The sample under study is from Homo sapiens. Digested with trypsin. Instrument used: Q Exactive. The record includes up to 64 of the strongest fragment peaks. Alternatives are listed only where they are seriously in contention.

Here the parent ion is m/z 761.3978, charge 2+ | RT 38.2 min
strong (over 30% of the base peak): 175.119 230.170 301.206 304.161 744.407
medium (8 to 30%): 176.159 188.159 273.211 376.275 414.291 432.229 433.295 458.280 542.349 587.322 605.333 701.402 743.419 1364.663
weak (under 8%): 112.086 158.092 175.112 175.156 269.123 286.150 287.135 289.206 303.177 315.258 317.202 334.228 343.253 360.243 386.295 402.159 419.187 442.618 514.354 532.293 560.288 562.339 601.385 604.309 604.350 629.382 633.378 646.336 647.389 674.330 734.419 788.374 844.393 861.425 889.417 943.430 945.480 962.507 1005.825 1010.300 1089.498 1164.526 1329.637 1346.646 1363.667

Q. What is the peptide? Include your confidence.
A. [TMT6plex]-SDQNNTAEGK[TMT6plex]
Match confidence: very strong, 99%

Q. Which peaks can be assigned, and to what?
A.
| m/z | ion |
|---|---|
| 376.275 | y1 |
| 433.295 | y2 |
| 562.339 | y3 |
| 633.378 | y4 |
| 734.419 | y5 |
| 962.507 | y7 |
| 317.202 | b1 |
| 432.229 | b2 |
| 560.288 | b3 |
| 674.330 | b4 |
| 788.374 | b5 |
| 889.417 | b6 |
| 1089.498 | b8 |
| 945.480 | y7-NH3 |
| 943.430 | b7-NH3 |
| 289.206 | a1 |
| 532.293 | a3 |
| 646.336 | a4 |
| 861.425 | a6 |
| 230.170 | intact tag |

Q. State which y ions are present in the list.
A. y1, y2, y3, y4, y5 and y7.

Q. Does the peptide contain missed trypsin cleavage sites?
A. Count: 0.

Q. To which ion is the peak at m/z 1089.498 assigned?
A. The ion observed at m/z 1089.498 is b8. It represents the first 8 residues (SDQNNTAE), charge 1+.